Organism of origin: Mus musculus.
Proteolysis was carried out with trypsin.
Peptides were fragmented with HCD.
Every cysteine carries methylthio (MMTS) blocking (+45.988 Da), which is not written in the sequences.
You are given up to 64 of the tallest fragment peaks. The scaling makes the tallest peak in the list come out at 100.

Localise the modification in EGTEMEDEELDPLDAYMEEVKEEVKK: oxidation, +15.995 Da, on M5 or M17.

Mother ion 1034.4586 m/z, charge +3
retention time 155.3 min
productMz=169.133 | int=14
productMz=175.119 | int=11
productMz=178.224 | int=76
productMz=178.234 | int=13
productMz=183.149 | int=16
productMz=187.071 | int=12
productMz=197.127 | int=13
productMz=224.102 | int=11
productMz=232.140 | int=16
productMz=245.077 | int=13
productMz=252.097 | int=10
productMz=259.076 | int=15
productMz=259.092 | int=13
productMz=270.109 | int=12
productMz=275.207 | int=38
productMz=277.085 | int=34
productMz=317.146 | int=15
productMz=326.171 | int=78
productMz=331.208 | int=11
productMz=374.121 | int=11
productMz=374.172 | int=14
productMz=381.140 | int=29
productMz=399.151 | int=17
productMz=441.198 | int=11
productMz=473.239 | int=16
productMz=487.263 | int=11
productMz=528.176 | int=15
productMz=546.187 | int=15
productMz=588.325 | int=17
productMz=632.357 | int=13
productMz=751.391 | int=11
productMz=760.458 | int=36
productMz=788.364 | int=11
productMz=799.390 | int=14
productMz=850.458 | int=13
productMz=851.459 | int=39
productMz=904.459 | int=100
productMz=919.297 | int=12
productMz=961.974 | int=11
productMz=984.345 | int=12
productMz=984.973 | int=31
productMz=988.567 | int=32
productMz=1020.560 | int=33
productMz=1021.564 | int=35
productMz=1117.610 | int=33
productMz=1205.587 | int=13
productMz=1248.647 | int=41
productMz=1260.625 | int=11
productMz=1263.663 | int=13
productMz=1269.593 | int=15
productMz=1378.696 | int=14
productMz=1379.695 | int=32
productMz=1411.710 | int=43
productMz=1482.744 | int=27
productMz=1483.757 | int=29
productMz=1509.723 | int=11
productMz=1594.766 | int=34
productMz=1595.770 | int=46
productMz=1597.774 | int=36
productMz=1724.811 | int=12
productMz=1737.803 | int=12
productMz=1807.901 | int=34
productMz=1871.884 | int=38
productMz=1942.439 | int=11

The answer is M5, corresponding to EGTEM[Oxidation]EDEELDPLDAYMEEVKEEVKK. On the basis of y_15++ at 904.459, y_10+ at 1248.647 and y_11+ at 1411.710, the site that fits is M5, not M17.

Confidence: 99%
Fragment ions: [(275.21, "y_2+"), (632.36, "y_5+"), (760.46, "y_6+"), (988.57, "y_8+"), (1117.61, "y_9+"), (1248.65, "y_10+"), (1411.71, "y_11+"), (1482.74, "y_12+"), (1597.77, "y_13+"), (799.39, "y_13++"), (1807.90, "y_15+"), (904.46, "y_15++"), (961.97, "y_16++"), (1269.59, "y_21++"), (187.07, "b_2+"), (270.11, "b_3-H2O+"), (399.15, "b_4-H2O+"), (546.19, "b_5-H2O+"), (919.30, "b_8-H2O+"), (326.17, "internal-LDP"), (374.12, "internal-EDE"), (441.20, "internal-DPLD"), (1483.76, "y_12+ M+1")]
Another precursor seems to contribute: VPFESEDNQGIVYAWVGR [z=2] - y_1+ 175.12, b_2+ 197.13, y_2+ 232.14, y_3+ 331.21, b_4+ 473.24, y_5+ 588.33, y_6+ 751.39, y_7+ 850.46, y_9+ 1020.56